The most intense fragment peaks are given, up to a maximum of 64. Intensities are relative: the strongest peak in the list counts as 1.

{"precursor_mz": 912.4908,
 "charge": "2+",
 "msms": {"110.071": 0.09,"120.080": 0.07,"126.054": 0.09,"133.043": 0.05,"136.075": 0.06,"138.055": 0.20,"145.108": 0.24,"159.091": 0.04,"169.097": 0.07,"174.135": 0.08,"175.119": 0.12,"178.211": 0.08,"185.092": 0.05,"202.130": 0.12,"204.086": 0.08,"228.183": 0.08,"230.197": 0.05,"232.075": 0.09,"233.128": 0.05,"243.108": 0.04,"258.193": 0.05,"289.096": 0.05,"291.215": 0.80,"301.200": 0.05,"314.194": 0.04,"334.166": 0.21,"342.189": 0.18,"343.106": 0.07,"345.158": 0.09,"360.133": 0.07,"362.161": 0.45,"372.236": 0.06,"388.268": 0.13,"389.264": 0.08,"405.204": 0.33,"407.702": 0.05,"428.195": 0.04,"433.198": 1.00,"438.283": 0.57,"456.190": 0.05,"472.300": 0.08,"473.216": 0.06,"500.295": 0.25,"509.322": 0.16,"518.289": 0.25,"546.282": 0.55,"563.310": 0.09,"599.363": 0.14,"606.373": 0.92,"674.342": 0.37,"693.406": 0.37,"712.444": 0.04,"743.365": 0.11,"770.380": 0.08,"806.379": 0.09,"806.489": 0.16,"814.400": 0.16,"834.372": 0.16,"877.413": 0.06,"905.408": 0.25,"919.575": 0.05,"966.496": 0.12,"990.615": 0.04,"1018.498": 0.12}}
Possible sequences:
* [iTRAQ4plex]-GC[Carbamidomethyl]ALQC[Carbamidomethyl]AILSPAFK[iTRAQ4plex], probability 99%
Molecular formula: C75[13C]6H134N20[15N]2O21S2
Calculated mass: 1822.9677 Da
Share of listed intensity explained: 74%
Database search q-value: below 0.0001
Neutral mass: 1822.967 Da
Ions assigned:
433.20,b3
606.37,y4
291.22,y1
438.28,y2
546.28,b4
362.16,b2
674.34,b5
693.41,y5
405.20,a3
518.29,a4
905.41,b7
145.11,tag ion
334.17,a2
509.32,y3
834.37,b6
806.49,y6
202.13,b1
1018.50,b8
345.16,internal C[Carbamidomethyl]AL
232.08,internal C[Carbamidomethyl]A
806.38,a6
174.14,a1
120.08,imm. F
169.10,internal PA
360.13,internal QC[Carbamidomethyl]A
877.41,a7
473.22,internal C[Carbamidomethyl]ALQ
289.10,internal QC[Carbamidomethyl]
185.09,internal SP
133.04,imm. C(cam)
919.58,y7
990.62,y8

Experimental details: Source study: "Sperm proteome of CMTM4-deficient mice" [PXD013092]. The sample originates from Mus musculus. Recorded for this sample: material: sperm; itraq mix: Cmtm4 knockout and wild type. The peptides come from proteins digested with trypsin. Which instrument? Q Exactive.